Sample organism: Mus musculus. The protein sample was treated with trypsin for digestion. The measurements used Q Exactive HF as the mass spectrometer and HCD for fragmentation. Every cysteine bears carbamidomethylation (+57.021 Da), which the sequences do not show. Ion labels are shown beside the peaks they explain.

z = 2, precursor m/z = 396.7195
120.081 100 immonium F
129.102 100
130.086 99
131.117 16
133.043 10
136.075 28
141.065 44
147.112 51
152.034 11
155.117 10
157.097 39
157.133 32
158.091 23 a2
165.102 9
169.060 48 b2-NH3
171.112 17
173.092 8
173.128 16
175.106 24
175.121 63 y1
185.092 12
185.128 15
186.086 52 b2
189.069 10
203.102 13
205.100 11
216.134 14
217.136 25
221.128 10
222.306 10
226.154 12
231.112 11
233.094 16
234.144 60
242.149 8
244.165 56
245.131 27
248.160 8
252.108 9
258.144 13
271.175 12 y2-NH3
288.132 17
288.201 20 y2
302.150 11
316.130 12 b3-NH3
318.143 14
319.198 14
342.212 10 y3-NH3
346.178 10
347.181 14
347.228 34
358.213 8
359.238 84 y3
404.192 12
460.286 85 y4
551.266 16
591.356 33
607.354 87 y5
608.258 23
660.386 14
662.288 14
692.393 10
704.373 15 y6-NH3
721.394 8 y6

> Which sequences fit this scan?
- ANFTAIR - confident, 99%

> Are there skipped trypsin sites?
It has none.